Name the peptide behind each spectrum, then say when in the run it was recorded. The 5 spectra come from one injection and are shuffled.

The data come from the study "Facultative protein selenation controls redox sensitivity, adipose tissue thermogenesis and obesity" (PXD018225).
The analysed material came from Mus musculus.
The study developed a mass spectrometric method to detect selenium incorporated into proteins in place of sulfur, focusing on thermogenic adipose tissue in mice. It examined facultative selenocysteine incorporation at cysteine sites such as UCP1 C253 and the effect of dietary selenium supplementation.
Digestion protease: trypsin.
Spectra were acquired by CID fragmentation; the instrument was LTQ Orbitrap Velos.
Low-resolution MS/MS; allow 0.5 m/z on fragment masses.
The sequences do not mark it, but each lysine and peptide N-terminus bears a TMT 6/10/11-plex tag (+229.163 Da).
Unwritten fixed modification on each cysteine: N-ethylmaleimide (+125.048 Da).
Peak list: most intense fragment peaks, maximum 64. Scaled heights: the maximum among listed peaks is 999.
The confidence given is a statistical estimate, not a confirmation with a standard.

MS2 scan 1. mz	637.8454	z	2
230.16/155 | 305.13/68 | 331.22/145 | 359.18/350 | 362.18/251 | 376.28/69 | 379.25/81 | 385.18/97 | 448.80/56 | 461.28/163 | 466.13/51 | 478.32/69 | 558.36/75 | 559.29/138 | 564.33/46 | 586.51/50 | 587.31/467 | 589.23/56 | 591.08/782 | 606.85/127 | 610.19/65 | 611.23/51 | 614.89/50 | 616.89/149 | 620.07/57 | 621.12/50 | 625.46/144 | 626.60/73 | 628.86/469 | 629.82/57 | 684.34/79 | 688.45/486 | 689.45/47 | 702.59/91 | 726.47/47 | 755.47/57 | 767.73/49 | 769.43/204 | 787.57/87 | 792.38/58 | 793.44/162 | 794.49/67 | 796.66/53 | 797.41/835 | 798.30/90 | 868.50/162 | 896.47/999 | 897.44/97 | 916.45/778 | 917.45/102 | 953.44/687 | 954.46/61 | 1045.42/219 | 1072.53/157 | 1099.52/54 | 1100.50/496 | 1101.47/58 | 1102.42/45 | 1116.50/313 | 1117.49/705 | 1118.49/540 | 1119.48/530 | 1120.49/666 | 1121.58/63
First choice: ECPIVGFR
Assignment confidence: 0.99
Peak annotations:
896.47  b5
797.41  b4
916.45  y7
953.44  b6
1100.50  b7
688.45  y6
628.86  parent-H2O^2+
587.31  b2
359.18  b1
362.18  y3-NH3
769.43  a4
461.28  y4-NH3
868.50  a5
1072.53  a7
331.22  a1
559.29  a2
917.45  y7 isotope
897.44  b5 isotope
798.30  b4 isotope
379.25  y3
684.34  b3
478.32  y4
305.13  y2-NH3
954.46  b6 isotope
1101.47  b7 isotope
689.45  y6 isotope
Retention time: 53.5 min

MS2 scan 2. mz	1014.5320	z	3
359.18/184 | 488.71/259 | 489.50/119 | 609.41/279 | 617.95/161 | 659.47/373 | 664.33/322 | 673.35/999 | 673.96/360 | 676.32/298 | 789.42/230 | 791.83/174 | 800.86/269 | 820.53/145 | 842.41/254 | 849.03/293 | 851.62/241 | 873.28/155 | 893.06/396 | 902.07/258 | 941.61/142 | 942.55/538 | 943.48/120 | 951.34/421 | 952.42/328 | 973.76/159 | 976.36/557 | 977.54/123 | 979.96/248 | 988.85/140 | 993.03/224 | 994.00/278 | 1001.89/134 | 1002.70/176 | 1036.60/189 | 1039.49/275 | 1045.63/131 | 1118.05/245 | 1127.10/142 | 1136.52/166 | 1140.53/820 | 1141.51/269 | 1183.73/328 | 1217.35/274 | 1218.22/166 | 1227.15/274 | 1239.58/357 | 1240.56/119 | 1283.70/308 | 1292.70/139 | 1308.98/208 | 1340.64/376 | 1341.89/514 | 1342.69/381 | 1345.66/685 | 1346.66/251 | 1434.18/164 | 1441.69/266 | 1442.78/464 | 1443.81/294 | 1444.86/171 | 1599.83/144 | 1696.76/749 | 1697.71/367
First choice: EMKEPGSQPGTTTVTSYLSMVPSR
Assignment confidence: 0.99
Peak annotations:
673.35  b8^2+
1140.53  y10
1696.76  y16
1345.66  b8
942.55  b14-H2O^2+
1341.89  y23^2+ or b21^2+
1442.78  b9
951.34  b14^2+
893.06  b13-H2O^2+
1340.64  y12
1697.71  y16 isotope
1239.58  y11
1183.73  b18^2+
952.42  y8
1283.70  b20-H2O^2+
676.32  y6
1443.81  b9 isotope
849.03  y16^2+
609.41  b7^2+
1039.49  y9
1227.15  b19^2+
1141.51  y10 isotope
800.86  b11^2+ or y15^2+
1441.69  y13
488.71  b4^2+
902.07  b13^2+
842.41  b12-H2O^2+
1346.66  b8 isotope
1118.05  b17-H2O^2+
851.62  b12^2+ or y22^3+
789.42  y7
993.03  b15-H2O^2+
1036.60  b16-H2O^2+
359.18  y3 or b1
1434.18  b23^2+
1599.83  y15
1127.10  b17^2+
1292.70  b20^2+
1001.89  b15^2+
1045.63  b16^2+
1240.56  y11 isotope
Retention time: 62.0 min

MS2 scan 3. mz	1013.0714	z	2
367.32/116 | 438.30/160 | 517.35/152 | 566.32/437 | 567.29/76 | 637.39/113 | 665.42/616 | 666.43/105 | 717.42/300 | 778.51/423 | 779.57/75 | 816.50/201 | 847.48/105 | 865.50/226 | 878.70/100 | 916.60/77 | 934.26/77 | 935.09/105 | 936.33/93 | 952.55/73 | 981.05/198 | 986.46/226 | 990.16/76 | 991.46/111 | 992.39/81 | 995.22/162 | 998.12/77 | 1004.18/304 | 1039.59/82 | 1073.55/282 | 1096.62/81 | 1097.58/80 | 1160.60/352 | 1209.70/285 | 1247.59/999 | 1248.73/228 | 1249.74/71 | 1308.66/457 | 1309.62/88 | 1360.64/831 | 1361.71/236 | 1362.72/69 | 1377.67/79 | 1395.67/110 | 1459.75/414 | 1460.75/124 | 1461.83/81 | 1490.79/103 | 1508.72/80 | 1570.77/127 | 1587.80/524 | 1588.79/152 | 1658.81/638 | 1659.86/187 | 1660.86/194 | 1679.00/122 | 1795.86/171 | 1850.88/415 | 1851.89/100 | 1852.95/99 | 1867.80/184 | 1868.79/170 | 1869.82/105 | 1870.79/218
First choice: HAQVISSSGIVSLGIGDR
Assignment confidence: 0.99
Peak annotations:
1247.59  y13
1360.64  y14
1658.81  y17
665.42  b4
1587.80  y16
1308.66  b11
566.32  b3
778.51  b5
1850.88  b17
1459.75  y15
1160.60  y12
1004.18  parent-H2O^2+
717.42  y7
1209.70  b10
1073.55  y11
1361.71  y14 isotope
1248.73  y13 isotope
986.46  y10
865.50  b6
816.50  y8
1659.86  y17 isotope
438.30  b2
1588.79  y16 isotope
517.35  y5
1570.77  y16-NH3
1460.75  y15 isotope
1679.00  b15
367.32  b1
637.39  a4
1395.67  b12
847.48  b6-H2O
666.43  b4 isotope
1490.79  b13-H2O
1851.89  b17 isotope
1309.62  b11 isotope
1039.59  b8
1096.62  b9
1508.72  b13
1377.67  b12-H2O
567.29  b3 isotope
779.57  b5 isotope
952.55  b7
Retention time: 45.6 min

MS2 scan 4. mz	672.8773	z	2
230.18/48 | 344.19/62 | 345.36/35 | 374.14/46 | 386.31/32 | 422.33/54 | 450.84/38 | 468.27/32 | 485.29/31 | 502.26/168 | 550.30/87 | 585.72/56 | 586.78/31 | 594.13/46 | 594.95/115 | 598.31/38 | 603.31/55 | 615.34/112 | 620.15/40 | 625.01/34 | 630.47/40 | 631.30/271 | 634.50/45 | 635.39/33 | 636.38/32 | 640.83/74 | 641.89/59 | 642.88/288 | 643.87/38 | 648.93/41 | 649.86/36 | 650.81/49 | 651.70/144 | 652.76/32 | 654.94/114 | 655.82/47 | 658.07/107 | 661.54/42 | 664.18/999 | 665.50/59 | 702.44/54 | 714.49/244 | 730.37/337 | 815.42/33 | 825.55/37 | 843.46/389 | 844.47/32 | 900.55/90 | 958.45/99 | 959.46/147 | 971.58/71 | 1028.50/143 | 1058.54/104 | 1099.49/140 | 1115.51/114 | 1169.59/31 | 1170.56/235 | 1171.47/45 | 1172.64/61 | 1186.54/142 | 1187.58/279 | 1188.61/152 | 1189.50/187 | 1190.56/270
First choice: GSQEVLGQAAR
Assignment confidence: 0.99
Peak annotations:
664.18  parent-H2O^2+
843.46  y8
730.37  b5
631.30  b4
714.49  y7
1170.56  b10
502.26  y5 or b3
1028.50  b8
1099.49  b9
615.34  y6
1058.54  y10
900.55  b7
971.58  y9
603.31  a4
702.44  a5
374.14  b2
1171.47  b10 isotope
598.31  y6-NH3
815.42  a6
844.47  y8 isotope
Retention time: 17.1 min

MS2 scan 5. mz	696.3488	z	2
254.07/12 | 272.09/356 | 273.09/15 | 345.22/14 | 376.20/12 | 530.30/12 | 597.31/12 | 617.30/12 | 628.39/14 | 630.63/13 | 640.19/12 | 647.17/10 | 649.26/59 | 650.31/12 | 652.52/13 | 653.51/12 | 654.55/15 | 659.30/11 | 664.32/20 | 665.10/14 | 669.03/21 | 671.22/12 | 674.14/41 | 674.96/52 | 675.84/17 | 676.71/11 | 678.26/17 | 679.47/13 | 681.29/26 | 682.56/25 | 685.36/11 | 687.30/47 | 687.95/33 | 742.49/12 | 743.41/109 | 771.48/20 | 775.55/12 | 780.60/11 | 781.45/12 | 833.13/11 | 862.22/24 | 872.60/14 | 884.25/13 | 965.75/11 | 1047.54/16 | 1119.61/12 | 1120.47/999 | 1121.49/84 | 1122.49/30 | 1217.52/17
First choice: DVAIDMMDPR
Assignment confidence: 0.90
Peak annotations:
1120.47  b8
272.09  y2
743.41  b5
1121.49  b8 isotope
649.26  y5
687.30  parent-H2O^2+
650.31  y5 isotope
Retention time: 45.0 min